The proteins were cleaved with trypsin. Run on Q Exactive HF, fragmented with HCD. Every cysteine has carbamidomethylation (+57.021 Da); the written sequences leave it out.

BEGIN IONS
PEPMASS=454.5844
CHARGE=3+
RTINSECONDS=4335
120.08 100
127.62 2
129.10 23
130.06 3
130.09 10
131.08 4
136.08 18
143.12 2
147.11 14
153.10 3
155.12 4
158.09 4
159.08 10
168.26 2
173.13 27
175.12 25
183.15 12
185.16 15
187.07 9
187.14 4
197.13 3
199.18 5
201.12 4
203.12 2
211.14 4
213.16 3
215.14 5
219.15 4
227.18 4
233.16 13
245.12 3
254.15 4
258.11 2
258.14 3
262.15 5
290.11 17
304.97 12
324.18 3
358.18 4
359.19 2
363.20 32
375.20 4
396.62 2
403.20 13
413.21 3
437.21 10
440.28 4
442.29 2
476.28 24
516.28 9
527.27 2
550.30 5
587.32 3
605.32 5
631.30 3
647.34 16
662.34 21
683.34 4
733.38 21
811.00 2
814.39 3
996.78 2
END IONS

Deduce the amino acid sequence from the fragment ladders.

Precursor m/z 454.5844 at 3+ works out to 1360.731 Da neutral mass.

y ladder from the C-terminus, baseline water + proton = 19.018:
y1 175.12: +156.10 = R
y2 262.15: +87.03 = S
y3 363.20: +101.05 = T
y4 476.28: +113.08 = L/I
y5 605.32: +129.04 = E
y6 662.34: +57.02 = G
y7 733.38: +71.04 = A
MH+ - last y ion: 628.36 = an unread stretch

The b series goes from the N-terminus, and its starting value is a proton (1.007):
b2 159.08: +158.07 = perhaps A + S, or G + T (order unknown)
b3 290.11: +131.03 = M
b4 403.20: +113.09 = L/I
b5 516.28: +113.08 = L/I

b 516.28 plus y 733.38 differs from the neutral mass plus two protons by 113.09 = L/I

Together the steps give [158.07]MLLLAGELTSR, with each open stretch written as its mass. Leu and Ile weigh the same, so both are written L.

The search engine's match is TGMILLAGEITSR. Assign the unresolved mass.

TG weighs 158.069, for the gap of 158.07.
Total: 1360.738 Da calculated, 1360.731 Da from the precursor.

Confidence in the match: very strong, 99%
Fragment annotation: {"131.08": "a2", "158.09": "y1-NH3", "159.08": "b2", "175.12": "y1", "245.12": "y2-NH3", "258.11": "int(AGE)", "262.15": "y2", "290.11": "b3", "363.20": "y3", "375.20": "a4", "403.20": "b4", "476.28": "y4", "516.28": "b5", "587.32": "y5-H2O", "605.32": "y5", "662.34": "y6", "733.38": "y7"}